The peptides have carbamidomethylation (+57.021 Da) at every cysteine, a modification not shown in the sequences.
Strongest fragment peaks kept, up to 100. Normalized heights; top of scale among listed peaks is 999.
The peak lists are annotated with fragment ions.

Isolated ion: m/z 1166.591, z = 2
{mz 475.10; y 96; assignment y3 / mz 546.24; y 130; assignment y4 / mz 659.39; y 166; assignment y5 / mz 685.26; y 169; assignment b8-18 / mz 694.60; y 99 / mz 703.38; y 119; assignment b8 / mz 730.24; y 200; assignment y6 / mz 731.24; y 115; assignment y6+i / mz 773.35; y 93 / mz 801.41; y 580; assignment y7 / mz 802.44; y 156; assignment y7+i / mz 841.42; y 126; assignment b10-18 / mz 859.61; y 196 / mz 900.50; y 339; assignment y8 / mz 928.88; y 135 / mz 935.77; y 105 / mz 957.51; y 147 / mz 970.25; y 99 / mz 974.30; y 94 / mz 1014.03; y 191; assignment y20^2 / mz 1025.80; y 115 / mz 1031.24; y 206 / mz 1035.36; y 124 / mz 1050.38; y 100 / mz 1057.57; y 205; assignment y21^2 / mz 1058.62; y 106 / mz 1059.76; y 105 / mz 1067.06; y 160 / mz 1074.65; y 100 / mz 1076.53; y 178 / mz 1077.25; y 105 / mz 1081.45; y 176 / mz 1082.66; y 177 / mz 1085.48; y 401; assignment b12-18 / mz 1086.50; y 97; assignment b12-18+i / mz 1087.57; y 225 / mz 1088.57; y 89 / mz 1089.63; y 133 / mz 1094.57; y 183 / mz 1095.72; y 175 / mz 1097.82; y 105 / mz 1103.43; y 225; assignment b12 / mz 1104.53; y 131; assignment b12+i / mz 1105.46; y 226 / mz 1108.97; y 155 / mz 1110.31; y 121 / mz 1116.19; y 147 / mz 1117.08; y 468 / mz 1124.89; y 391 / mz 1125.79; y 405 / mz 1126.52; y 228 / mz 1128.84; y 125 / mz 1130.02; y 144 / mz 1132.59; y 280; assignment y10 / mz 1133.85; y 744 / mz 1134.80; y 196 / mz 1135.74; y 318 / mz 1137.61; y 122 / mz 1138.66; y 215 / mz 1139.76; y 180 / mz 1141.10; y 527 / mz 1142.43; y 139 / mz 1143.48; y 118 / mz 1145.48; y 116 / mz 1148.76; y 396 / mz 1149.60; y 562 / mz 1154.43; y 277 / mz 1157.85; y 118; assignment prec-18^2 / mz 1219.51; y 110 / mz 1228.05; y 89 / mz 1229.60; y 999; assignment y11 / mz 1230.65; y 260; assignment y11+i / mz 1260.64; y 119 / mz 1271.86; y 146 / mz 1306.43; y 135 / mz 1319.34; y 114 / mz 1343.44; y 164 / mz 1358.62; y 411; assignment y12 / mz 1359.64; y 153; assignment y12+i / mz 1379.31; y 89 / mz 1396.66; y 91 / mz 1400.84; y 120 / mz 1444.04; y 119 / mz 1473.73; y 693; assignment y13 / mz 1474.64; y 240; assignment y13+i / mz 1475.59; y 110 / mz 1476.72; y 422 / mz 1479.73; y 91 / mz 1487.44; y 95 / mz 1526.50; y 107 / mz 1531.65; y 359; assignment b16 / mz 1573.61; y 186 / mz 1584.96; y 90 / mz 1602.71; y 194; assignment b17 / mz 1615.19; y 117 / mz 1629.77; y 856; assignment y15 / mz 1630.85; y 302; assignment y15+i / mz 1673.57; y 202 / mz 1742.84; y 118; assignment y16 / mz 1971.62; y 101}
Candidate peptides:
1. AFSGLGGLGVDEPTMVAALANWR - 99%
Modified residues: none
Chemical formula: C104H162N28O31S
Share of listed intensity explained: 40%
Cleavages seen: 14 of 22
Order not fixed by the main ion series: A1-F2, G4-G7, G9-V10, T14-M15, N21-R23

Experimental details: For digestion, trypsin was used. Fragmentation type: CID. The fragment scans are low resolution (about ±0.5 m/z).